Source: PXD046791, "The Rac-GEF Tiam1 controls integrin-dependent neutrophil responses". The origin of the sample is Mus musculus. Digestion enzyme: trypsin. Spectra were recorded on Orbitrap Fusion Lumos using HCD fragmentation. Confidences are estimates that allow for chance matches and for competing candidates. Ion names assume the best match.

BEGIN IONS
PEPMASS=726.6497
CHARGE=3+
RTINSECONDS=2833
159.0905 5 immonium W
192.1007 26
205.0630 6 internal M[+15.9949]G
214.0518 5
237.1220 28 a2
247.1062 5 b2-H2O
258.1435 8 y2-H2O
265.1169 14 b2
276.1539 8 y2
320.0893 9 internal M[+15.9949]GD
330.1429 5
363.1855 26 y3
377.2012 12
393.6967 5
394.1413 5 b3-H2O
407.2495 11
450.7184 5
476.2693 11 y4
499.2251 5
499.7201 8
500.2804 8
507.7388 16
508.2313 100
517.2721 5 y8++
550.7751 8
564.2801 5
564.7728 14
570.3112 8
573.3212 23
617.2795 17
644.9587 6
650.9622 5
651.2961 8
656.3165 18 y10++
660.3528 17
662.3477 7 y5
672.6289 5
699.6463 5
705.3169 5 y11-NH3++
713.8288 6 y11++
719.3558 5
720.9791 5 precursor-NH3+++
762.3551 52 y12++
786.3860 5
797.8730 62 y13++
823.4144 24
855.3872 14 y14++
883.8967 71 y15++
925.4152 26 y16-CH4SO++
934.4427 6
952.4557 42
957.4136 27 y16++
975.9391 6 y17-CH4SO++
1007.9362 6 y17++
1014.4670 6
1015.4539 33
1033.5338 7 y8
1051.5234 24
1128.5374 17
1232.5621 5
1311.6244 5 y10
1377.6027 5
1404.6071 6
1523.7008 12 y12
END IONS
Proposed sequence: YTM[+15.9949]GDAPDYDRSQWLSEK
Match confidence: high
Also possible: n/a
Elemental formula: C94H136N24O34S; Precursor error: -4.5 ppm; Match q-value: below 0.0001; Order taken from the database: Y9-D10, R11-Q13, E17-K18